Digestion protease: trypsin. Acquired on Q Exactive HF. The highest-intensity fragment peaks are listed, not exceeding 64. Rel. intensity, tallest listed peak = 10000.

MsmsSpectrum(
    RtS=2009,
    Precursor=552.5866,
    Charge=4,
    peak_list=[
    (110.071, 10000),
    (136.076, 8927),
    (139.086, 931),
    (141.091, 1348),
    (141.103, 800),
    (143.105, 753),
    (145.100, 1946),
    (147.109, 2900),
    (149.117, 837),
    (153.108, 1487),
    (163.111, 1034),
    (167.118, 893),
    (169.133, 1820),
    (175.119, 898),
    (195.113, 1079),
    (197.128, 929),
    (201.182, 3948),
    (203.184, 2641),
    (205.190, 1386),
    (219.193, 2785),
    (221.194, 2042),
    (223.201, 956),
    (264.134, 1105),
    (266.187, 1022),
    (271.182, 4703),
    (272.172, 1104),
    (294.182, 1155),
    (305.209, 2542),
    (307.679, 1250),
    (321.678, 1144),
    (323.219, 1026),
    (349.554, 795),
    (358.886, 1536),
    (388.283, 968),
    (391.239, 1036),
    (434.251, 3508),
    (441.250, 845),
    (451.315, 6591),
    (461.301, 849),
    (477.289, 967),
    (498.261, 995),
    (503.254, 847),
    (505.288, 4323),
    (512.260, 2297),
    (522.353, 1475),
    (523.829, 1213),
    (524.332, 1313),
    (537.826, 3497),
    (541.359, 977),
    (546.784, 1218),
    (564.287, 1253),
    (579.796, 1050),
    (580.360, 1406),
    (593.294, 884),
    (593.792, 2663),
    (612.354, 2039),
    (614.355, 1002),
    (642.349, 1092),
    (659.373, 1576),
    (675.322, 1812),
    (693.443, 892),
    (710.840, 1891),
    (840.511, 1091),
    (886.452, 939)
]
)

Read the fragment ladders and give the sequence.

The precursor at m/z 552.5866, charge 4+, has a neutral mass of 2206.317 Da.

y-ion ladder, read starting at the C-terminus, from H2O plus a proton (19.018):
y1 451.315: +432.297 = K(+304.21)
y2 580.360: +129.045 = E
y3 693.443: +113.083 = L/I
y4 840.511: +147.068 = F
How far from the last y ion to MH+? 1366.81 = a gap, not read here

b series (read from the N-terminus; start 1.007, a proton):
b1 434.251: +433.244 = E with the terminal +304.21
b2 505.288: +71.037 = A
b3 642.349: +137.061 = H

Given the precursor mass, the b ion at 642.349 and the y ion at 840.511 break bonds that are 725.47 apart: a gap, not read here

That gives [+304.2054]-EAH[gap 725.47]FLEK[+304.2054]; these steps do not settle the rest. L = Leu or Ile.

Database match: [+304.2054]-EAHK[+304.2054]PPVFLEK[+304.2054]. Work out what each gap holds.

725.47: K[+304.2054]PPV, 725.474 by calculation
Calculated mass 2206.324 Da; observed 2206.317 Da.

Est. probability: 0.99
Annotation: 451.315 [y1+], 580.360 [y2+], 693.443 [y3+], 840.511 [y4+], 434.251 [b1+], 505.288 [b2+], 642.349 [b3+], 321.678 [b3++], 537.826 [b4++], 358.886 [b4+++], 391.239 [b5+++], 477.289 [a2+], 614.355 [a3+], 294.182 [internal PPV], 441.250 [internal PPVF], 110.071 [Imm-H], 305.209 [intact tag]